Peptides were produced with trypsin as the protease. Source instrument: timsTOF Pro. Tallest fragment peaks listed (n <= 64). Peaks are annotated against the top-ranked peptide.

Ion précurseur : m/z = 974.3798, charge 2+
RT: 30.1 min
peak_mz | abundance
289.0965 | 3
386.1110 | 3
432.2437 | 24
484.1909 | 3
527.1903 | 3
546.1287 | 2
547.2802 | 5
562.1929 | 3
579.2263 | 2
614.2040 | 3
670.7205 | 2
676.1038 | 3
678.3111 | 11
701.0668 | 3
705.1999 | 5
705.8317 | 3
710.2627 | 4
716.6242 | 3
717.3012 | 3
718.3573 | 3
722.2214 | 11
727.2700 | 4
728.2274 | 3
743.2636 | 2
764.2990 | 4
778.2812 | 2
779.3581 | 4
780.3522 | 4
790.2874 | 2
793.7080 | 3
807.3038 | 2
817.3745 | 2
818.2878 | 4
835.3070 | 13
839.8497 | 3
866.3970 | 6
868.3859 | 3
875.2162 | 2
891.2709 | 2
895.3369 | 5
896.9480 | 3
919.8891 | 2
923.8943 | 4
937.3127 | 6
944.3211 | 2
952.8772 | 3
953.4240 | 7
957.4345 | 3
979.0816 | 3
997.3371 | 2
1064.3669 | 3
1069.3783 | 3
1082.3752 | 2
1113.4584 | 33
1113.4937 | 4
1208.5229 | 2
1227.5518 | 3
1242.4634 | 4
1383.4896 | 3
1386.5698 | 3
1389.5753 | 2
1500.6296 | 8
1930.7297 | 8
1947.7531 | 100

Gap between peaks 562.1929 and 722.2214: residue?
That is a gap of 160.0285, so it matches cysteine (C) with carbamidomethylation (residue mass 160.0306).

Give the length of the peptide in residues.
Residues: 17.

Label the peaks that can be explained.
1947.7531 -> parent | 1113.4584 -> y10 | 432.2437 -> y4 | 835.3070 -> b7 | 722.2214 -> b6 | 678.3111 -> y6 | 1500.6296 -> y13 | 953.4240 -> y9 | 866.3970 -> y8 | 895.3369 -> y15^2 | 547.2802 -> y5 | 705.1999 -> b6-NH3 | 779.3581 -> y7 | 818.2878 -> b7-NH3 | 562.1929 -> b5 | 1383.4896 -> b12-H2O | 1386.5698 -> y12 | 1064.3669 -> b9-H2O | 1208.5229 -> y11-H2O | 1082.3752 -> b9

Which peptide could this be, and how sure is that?
GTC(+57.02)ENC(+57.02)IC(+57.02)SSTMDPSTK
Assignment confidence: secure
Close rivals: nothing close